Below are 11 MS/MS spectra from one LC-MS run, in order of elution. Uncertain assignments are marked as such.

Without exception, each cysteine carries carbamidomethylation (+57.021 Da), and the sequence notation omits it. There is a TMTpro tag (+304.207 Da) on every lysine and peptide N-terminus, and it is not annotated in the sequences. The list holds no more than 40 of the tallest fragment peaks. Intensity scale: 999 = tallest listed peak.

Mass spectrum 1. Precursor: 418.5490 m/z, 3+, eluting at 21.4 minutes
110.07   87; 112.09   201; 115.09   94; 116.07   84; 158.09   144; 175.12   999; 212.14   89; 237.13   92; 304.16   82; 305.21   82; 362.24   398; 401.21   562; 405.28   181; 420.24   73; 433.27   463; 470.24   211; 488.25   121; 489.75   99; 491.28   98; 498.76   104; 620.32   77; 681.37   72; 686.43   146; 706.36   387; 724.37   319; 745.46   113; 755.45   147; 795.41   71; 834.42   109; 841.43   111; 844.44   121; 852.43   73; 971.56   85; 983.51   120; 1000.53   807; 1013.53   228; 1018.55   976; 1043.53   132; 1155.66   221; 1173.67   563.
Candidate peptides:
1. GAPRS(ph)PER (confidence 0.99)
Intensity explained: 41%; Protein match: DDHD domain containing 1 (Ddhd1, F8WIJ5); Residues: 7-14
Ions assigned: 112.09 [imm. R-NH3], 158.09 [y1-NH3], 175.12 [y1], 304.16 [y2], 305.21 [cleaved tag], 362.24 [b1], 401.21 [y3], 405.28 [a2], 433.27 [b2], 470.24 [y4-H3PO4], 491.28 [b7-H3PO4(2+)], 686.43 [b4], 755.45 [b5-H3PO4]

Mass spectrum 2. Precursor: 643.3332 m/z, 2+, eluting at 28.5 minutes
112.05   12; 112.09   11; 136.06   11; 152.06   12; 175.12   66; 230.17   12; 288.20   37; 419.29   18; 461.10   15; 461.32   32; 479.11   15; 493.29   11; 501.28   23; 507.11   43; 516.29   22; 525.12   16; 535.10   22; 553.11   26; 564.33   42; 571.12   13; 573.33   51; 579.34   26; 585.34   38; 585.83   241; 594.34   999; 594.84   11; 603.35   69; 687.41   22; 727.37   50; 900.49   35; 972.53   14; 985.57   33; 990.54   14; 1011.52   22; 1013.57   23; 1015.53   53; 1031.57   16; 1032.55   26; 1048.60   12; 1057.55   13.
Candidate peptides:
1. RPESGS(ph)IR (confidence 0.55)
2. RPES(ph)GSIR (confidence 0.40)
Protein match: SLIT-ROBO Rho GTPase-activating protein 2 (Srgap2, Q91Z67); Residues: 840-847
Ions assigned, assuming the first: 112.09 [imm. R-NH3], 175.12 [y1], 288.20 [y2], 461.32 [b1], 501.28 [y5-H3PO4], 594.34 [precursor-H3PO4(2+)], 687.41 [b3], 727.37 [y7-H3PO4], 900.49 [b6-H3PO4], 1013.57 [b7-H3PO4]

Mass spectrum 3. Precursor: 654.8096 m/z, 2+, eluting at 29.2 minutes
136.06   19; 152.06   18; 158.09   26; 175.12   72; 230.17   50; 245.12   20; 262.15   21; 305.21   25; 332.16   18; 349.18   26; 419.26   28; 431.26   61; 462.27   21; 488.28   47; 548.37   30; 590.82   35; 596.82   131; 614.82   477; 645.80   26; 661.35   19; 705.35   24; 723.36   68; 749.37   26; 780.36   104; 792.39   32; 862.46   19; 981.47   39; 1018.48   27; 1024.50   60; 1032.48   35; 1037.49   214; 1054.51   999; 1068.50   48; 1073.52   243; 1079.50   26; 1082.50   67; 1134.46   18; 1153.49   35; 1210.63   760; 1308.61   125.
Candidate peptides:
1. NS(ph)SSSLSSR (confidence 0.90)
Intensity explained: 15%; Protein match: Rho GTPase-activating protein 7 (Dlc1, Q9R0Z9); Residues: 431-439
Ions assigned: 158.09 [y1-NH3], 175.12 [y1], 245.12 [y2-NH3], 262.15 [y2], 305.21 [cleaved tag], 332.16 [y3-NH3], 349.18 [y3], 419.26 [b1], 462.27 [y4], 488.28 [b2-H3PO4], 645.80 [precursor-H2O(2+)], 705.35 [y7-H2O], 723.36 [y7], 749.37 [b5-H3PO4], 792.39 [y8-H3PO4], 862.46 [b6-H3PO4], 1308.61 [precursor]

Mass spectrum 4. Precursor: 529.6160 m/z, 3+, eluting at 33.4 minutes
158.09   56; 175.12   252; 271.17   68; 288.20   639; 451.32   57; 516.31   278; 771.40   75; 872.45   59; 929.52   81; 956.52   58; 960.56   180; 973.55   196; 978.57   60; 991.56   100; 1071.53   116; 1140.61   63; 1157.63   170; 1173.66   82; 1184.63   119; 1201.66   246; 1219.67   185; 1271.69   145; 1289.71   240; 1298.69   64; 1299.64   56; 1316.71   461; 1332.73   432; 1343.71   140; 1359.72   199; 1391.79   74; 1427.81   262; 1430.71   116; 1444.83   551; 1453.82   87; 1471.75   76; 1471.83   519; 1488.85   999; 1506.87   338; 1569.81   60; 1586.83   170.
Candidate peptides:
1. RRTS(ph)ADVEIR (confidence 0.65)
2. RRT(ph)SADVEIR (confidence 0.35)
Ions assigned, assuming the first: 158.09 [y1-NH3], 175.12 [y1], 271.17 [y2-NH3], 288.20 [y2], 516.31 [y4], 771.40 [y7-H3PO4], 872.45 [y8-H3PO4], 973.55 [b6-H3PO4], 1071.53 [b6], 1201.66 [b8-H3PO4], 1299.64 [b8], 1586.83 [precursor]

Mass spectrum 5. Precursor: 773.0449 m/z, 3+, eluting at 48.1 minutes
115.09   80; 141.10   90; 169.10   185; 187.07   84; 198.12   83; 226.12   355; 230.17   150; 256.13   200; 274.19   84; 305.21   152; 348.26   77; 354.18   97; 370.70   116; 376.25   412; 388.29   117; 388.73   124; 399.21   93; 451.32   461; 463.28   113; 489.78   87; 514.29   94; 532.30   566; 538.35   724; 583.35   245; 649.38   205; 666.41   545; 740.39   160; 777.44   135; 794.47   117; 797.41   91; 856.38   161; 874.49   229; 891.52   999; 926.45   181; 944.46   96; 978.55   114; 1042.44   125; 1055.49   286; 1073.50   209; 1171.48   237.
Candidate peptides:
1. ASS(ph)PEGEEPASPQQSK (confidence 0.99)
Intensity explained: 82%; Protein match: Partitioning defective 3 homolog B (Pard3b, Q9CSB4); Residues: 336-351
Ions assigned: 141.10 [internal-PA-CO], 169.10 [internal-PA], 187.07 [internal-EG], 198.12 [internal-PQ-CO], 226.12 [internal-PQ], 256.13 [internal-PAS], 305.21 [cleaved tag], 348.26 [a1], 354.18 [internal-PQQ], 376.25 [b1], 388.73 [y4-H2O(2+)], 451.32 [y1], 463.28 [b2], 489.78 [y6(2+)], 532.30 [b3-H3PO4], 538.35 [y2], 649.38 [y3-NH3], 666.41 [y3], 740.39 [precursor-H3PO4(3+)], 777.44 [y4-NH3], 794.47 [y4], 856.38 [b5], 874.49 [y5-NH3], 891.52 [y5], 944.46 [b7-H3PO4], 978.55 [y6], 1042.44 [b7], 1073.50 [b8-H3PO4], 1171.48 [b8]

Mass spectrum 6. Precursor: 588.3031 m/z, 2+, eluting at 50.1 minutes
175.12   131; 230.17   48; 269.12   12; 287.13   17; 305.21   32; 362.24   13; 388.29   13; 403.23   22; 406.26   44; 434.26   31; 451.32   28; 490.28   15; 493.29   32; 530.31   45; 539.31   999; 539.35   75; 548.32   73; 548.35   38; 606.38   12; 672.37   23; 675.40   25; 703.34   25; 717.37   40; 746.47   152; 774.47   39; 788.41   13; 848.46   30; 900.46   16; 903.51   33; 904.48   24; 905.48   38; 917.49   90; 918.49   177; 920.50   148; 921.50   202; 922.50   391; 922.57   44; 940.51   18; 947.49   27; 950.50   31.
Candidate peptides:
1. TSIS(ph)VER (confidence 0.99)
Intensity explained: 43%
Ions assigned: 175.12 [y1], 287.13 [y2-NH3], 305.21 [cleaved tag], 403.23 [y3], 406.26 [b1], 493.29 [b2], 539.31 [precursor-H3PO4(2+)], 606.38 [b3], 672.37 [y6-H3PO4], 675.40 [b4-H3PO4], 774.47 [b5-H3PO4], 903.51 [b6-H3PO4]

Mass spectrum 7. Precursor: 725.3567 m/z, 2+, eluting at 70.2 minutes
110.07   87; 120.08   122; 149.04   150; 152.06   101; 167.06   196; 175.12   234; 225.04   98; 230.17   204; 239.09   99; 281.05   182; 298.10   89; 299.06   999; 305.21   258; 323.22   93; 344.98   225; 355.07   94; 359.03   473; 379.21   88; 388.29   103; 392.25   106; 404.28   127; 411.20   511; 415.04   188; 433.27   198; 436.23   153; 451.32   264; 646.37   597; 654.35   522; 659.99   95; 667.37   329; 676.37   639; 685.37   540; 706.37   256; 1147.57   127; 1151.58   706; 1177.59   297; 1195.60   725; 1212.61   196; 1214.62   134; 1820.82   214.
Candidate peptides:
1. SGSTS(ph)PLGFGR (confidence 0.75)
2. SGS(ph)TSPLGFGR (confidence 0.15)
3. SGST(ph)SPLGFGR (confidence 0.10)
Protein match: Serine/threonine-protein kinase (Ulk1, Q6PB82); Residues: 465-475
Ions assigned, assuming the first: 120.08 [imm. F], 175.12 [y1], 305.21 [cleaved tag], 379.21 [y3], 392.25 [b1], 436.23 [y4], 646.37 [y6], 676.37 [precursor-H3PO4(2+)], 706.37 [b5-H3PO4]

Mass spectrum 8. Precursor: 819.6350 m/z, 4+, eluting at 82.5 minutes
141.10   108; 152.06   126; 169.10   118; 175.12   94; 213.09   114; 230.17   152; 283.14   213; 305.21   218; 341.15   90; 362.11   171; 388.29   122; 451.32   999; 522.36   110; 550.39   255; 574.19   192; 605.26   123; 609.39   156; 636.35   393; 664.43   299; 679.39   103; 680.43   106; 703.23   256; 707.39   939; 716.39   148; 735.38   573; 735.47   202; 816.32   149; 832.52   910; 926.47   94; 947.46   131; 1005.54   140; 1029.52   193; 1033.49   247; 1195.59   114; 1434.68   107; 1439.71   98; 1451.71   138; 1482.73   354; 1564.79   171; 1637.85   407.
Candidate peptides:
1. TTEAPCS(ph)PGSQQPPS(ph)PDELPANVK (confidence 0.65)
2. TTEAPCS(ph)PGS(ph)QQPPSPDELPANVK (confidence 0.20)
Protein match: Isoform 1 of Protein scribble homolog (Scrib, Q80U72-1); Residues: 1278-1301
Ions assigned, assuming the first: 141.10 [internal-AP-CO], 169.10 [internal-AP], 213.09 [internal-PD], 283.14 [internal-PAN], 305.21 [cleaved tag], 362.11 [internal-PPS(ph)], 451.32 [y1], 550.39 [y2], 574.19 [internal-PPS(ph)PD], 636.35 [b3], 664.43 [y3], 679.39 [a4], 703.23 [internal-PPS(ph)PDE], 707.39 [b4], 735.47 [y4], 832.52 [y5], 1033.49 [b7-H3PO4]

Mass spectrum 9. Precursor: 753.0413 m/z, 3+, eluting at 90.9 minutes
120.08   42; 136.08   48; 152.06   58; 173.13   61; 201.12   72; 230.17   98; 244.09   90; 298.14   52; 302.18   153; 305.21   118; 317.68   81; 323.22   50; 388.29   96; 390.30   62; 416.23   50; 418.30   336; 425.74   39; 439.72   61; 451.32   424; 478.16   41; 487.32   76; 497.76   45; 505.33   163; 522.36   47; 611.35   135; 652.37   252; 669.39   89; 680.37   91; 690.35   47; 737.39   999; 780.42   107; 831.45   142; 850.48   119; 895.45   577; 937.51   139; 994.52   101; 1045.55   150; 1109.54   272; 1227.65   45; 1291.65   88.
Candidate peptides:
1. ISM(ox)QDVDLSLGS(ph)CK (confidence 0.99)
Intensity explained: 81%; Protein match: AHNAK nucleoprotein (Ahnak, E9Q616); Residues: 506-519
Ions assigned: 173.13 [internal-LS-CO], 201.12 [internal-LS], 244.09 [internal-QD], 305.21 [cleaved tag], 390.30 [a1], 418.30 [b1], 425.74 [y5-H3PO4(2+)], 451.32 [y1], 478.16 [internal-SM(ox)QD], 487.32 [b2-H2O], 505.33 [b2], 611.35 [y2], 652.37 [b3], 680.37 [y3-H3PO4], 737.39 [y4-H3PO4], 780.42 [b4], 831.45 [b5-CH4SO], 850.48 [y5-H3PO4], 895.45 [b5], 937.51 [y6-H3PO4], 994.52 [b6], 1045.55 [b7-CH4SO], 1109.54 [b7], 1291.65 [b9-H2O]

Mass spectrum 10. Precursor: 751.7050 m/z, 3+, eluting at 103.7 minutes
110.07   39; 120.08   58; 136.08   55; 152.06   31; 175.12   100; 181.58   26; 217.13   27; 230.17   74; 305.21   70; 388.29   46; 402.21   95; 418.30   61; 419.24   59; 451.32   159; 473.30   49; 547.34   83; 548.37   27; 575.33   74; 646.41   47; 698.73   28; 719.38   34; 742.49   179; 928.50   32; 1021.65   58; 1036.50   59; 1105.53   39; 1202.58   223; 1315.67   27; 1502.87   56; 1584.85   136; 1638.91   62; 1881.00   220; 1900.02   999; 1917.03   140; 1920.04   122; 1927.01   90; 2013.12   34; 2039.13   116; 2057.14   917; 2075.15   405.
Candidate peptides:
1. VS(ph)IRLPS(ph)TSGSEGVPFR (confidence 0.90)
Intensity explained: 23%; Protein match: Ephrin type-A receptor 2 (Epha2, Q03145); Residues: 892-908
Ions assigned: 120.08 [imm. F], 175.12 [y1], 305.21 [cleaved tag], 402.21 [y3-NH3], 419.24 [y3], 473.30 [b2-H3PO4], 575.33 [y5], 742.49 [b4-H3PO4], 1036.50 [y10], 1105.53 [y11-H3PO4], 1202.58 [y12-H3PO4], 1315.67 [y13-H3PO4], 1584.85 [y15-H3PO4]

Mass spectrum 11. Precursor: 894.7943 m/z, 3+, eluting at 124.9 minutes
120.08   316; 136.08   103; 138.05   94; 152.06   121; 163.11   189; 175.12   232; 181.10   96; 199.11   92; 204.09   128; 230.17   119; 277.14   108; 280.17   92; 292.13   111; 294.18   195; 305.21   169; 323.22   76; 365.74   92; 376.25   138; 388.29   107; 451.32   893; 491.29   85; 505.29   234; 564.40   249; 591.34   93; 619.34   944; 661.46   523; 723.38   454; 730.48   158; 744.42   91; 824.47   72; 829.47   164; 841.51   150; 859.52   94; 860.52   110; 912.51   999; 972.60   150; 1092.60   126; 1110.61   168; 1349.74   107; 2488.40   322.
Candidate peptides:
1. AENPLT(ph)PTLSGFLES(ph)PLK (confidence 0.90)
Intensity explained: 65%; Protein match: Methylcytosine dioxygenase TET3 (Tet3, Q8BG87); Residues: 795-812
Ions assigned: 120.08 [imm. F], 181.10 [internal-PT-H2O], 199.11 [internal-PT], 292.13 [internal-SGF], 305.21 [cleaved tag], 365.74 [y4-H3PO4(2+)], 376.25 [b1], 451.32 [y1], 505.29 [b2], 564.40 [y2], 591.34 [a3], 619.34 [b3], 661.46 [y3], 730.48 [y4-H3PO4], 829.47 [b5], 859.52 [y5-H3PO4], 912.51 [b6-H3PO4], 972.60 [y6-H3PO4], 1110.61 [b8-H3PO4]

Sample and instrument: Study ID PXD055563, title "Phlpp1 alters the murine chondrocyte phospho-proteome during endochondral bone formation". The sample material stems from Mus musculus. Proteolytic enzyme: trypsin. Spectra were acquired on Orbitrap Fusion Lumos.